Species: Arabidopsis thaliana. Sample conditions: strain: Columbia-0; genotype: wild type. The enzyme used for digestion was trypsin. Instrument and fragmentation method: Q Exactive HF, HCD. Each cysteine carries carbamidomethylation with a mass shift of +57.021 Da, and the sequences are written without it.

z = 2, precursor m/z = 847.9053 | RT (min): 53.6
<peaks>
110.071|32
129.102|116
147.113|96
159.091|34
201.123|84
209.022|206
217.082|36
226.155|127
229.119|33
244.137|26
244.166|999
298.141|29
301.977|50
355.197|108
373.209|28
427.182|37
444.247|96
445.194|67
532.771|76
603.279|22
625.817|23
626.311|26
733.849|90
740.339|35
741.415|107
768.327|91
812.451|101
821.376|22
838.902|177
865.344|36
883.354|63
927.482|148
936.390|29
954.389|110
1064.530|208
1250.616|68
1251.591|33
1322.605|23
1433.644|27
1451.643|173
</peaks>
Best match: EVSEWHDAPTVAEPK
P(correct): 99%
Alternative assignments: n/a
Formula: C75H111N19O26; Precursor mass error: +0.8 ppm; Bonds covered: 10 of 14; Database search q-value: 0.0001; Precursor neutral mass: 1693.796 Da; Stretches of unproven order: E1-V2, S3-E4, P9-V11
Peak assignments:
- 147.11: y1
- 244.17: y2
- 373.21: y3
- 444.25: y4
- 741.42: y7
- 812.45: y8
- 927.48: y9
- 1064.53: y10
- 532.77: y10++
- 1250.62: y11
- 625.82: y11++
- 733.85: y13++
- 229.12: b2
- 445.19: b4
- 768.33: b6
- 883.35: b7
- 954.39: b8
- 1322.61: b12
- 1451.64: b13
- 129.10: y1-H2O
- 226.16: y2-H2O
- 355.20: y3-H2O
- 298.14: b3-H2O
- 427.18: b4-H2O
- 865.34: b7-H2O
- 936.39: b8-H2O
- 1433.64: b13-H2O
- 201.12: a2
- 740.34: a6
- 838.90: precursor-H2O++
- 217.08: internal SE
- 110.07: imm H
- 159.09: imm W